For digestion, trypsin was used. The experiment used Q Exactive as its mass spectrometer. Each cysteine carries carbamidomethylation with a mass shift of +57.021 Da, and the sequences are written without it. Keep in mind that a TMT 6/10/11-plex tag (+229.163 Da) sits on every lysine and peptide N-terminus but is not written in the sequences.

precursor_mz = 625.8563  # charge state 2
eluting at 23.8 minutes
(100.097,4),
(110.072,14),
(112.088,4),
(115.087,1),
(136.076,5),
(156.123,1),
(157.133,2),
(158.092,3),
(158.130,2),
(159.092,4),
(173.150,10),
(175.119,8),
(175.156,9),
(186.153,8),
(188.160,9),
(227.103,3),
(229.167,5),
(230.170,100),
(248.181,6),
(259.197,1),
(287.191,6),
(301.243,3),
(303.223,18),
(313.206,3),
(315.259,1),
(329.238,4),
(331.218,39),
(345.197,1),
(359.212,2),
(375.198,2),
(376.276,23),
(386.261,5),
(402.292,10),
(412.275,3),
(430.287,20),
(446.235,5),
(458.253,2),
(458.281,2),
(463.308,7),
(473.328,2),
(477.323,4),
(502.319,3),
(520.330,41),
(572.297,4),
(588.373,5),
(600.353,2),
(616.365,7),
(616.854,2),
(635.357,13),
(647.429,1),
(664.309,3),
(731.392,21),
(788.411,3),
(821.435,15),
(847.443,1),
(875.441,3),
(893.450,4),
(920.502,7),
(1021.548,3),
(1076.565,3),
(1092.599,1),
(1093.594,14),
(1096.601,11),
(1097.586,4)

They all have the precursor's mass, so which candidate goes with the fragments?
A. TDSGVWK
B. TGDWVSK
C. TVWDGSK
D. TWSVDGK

C - TVWDGSK.

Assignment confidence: 99%
Fragment assignments:
376.276	y1
463.308	y2
520.330	y3
635.357	y4
821.435	y5
920.502	y6
331.218	b1
430.287	b2
616.365	b3
731.392	b4
788.411	b5
875.441	b6
502.319	y3-18
412.275	b2-18
303.223	a1
402.292	a2
588.373	a3
616.854	prec-18(2+)
159.092	immonium W
230.170	whole tag